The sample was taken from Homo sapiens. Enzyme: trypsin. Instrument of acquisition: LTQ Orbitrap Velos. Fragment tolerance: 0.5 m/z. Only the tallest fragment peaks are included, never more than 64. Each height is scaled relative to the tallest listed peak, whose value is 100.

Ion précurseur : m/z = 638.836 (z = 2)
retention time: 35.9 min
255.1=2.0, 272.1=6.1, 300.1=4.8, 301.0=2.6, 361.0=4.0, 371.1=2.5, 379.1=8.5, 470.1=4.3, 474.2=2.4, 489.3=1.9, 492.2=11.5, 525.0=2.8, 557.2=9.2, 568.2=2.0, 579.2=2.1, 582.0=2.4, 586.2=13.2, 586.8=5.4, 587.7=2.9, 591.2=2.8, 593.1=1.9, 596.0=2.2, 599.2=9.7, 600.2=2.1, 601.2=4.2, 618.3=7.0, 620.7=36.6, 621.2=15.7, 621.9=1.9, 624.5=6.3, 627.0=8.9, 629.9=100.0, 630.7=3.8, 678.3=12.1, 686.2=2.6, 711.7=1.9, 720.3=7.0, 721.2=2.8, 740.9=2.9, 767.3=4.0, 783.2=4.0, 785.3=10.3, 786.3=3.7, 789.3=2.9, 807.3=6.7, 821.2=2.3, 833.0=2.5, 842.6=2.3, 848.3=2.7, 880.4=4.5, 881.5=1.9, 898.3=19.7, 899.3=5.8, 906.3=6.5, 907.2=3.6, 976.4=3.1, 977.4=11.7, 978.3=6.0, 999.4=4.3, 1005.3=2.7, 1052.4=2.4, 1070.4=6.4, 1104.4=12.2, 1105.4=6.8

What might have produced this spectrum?
LDQIESVITATS
Estimated confidence: near certain
Next best: none in contention

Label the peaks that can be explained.
precursor-H2O++ (629.9), b8 (898.3), y7 (678.3), y5 (492.2), b7 (785.3), b5 (599.2), y4 (379.1), y8 (807.3), b10 (1070.4), b8 iso1 (899.3), b8-H2O (880.4), b9 (999.4), b4 (470.1), b7-H2O (767.3), y4-H2O (361.0), b7 iso1 (786.3), y8-H2O (789.3), y6 (591.2), b6 (686.2), b10-H2O (1052.4), y5-H2O (474.2), b5 iso1 (600.2)